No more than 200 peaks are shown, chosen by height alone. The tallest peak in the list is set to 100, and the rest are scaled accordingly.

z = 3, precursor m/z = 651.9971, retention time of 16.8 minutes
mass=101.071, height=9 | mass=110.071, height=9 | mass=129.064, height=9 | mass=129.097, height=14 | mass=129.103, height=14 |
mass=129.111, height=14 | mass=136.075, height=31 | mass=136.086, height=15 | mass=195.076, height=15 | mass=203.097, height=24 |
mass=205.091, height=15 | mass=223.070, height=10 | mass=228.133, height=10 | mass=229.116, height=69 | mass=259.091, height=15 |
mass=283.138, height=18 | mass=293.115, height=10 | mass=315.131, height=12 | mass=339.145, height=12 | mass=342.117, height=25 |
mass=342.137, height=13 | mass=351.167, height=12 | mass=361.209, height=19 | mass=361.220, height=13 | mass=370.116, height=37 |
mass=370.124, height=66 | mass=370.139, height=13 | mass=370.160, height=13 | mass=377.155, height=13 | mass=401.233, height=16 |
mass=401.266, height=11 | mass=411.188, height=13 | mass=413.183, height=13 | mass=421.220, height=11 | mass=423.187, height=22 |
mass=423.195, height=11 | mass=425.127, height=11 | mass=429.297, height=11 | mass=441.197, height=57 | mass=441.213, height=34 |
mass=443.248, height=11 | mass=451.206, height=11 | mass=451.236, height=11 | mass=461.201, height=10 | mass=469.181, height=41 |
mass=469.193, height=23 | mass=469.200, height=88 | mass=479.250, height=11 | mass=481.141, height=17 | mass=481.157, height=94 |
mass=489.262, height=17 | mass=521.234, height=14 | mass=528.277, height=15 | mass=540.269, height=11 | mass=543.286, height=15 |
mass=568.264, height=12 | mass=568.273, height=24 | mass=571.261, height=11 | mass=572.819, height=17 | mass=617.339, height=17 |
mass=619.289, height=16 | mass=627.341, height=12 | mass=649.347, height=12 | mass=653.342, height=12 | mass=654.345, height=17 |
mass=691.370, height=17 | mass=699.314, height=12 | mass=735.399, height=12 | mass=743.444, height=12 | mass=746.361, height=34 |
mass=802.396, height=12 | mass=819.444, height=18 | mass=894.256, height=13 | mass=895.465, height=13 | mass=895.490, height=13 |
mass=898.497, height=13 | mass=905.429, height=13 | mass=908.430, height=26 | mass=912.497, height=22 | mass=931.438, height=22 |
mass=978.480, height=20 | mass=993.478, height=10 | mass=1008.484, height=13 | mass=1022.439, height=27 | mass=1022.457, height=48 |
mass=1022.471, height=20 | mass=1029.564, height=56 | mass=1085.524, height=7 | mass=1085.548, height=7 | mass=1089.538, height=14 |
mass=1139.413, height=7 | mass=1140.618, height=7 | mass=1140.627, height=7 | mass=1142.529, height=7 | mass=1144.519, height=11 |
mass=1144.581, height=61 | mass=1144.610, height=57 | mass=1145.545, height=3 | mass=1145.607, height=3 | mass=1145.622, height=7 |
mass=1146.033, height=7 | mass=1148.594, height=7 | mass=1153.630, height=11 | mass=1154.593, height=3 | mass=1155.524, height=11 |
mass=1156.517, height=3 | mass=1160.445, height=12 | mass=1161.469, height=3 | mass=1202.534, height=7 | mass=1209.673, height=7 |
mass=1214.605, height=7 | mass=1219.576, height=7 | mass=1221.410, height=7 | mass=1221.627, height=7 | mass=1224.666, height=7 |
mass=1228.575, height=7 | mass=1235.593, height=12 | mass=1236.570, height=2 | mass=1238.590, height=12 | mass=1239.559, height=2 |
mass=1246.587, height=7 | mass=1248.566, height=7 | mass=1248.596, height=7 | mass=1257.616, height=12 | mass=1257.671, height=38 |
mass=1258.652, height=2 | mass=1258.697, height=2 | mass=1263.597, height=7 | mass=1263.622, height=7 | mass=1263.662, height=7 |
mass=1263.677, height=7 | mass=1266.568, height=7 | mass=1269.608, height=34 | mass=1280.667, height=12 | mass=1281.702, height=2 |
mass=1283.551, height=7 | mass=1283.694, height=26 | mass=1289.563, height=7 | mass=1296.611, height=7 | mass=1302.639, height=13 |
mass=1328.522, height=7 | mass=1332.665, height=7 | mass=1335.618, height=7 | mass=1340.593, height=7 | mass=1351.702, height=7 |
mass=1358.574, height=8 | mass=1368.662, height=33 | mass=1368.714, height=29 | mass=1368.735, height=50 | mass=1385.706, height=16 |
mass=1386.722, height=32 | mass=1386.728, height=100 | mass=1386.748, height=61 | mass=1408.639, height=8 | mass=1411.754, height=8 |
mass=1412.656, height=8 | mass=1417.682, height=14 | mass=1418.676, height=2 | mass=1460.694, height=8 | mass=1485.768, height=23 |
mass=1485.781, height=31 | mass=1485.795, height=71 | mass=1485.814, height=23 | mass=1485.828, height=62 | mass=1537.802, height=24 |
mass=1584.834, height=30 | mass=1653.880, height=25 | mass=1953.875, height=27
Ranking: {"[Gln->pyro-Glu]-QEEVVEIDGKQVQQKDV": 0.99}
Backbone bonds with an ion: 10 of 16; Protein: Glycoprotein integral membrane protein 1 (GINM1, Q9NU53); Species: Homo sapiens; Measured neutral mass: 1952.969 Da; Order not shown by the fragments: Q1-E3, G9-Q11, K15-V17
Peaks accounted for: y13+ at 1485.795; b3+ at 370.124; a4+ at 441.197; y10+ at 1144.610; y9+ at 1029.564; y11+ at 1257.671; y12+ at 1386.722; y14+ at 1584.834; y12-H2O+ at 1368.714; b4+ at 469.193; y3+ at 361.209; y10++ at 572.819; y5+ at 617.339; y4+ at 489.262; a3+ at 342.137; b11+ at 1238.590; b5+ at 568.264; a5+ at 540.269; b2-H2O+ at 223.070; Imm-Q at 101.071; y10+ M+1 at 1145.622; y10+ M+1 at 1145.607

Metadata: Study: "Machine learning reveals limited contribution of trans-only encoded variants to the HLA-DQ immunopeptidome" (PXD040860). The biological source of the sample is Homo sapiens. The sample: run type: fraction series; strain: IHW09023; material: HLA-homozygous B lymphoblastoid cells; medium: RPMI with 15% fetal bovine serum and sodium pyruvate; extract: HLA-DQ-bound peptides (SPVL3 antibody affinity eluate); fraction: RP-HPLC fraction 19. Data were acquired on peptides that had not been treated with a protease. Spectrometer: TripleTOF 5600.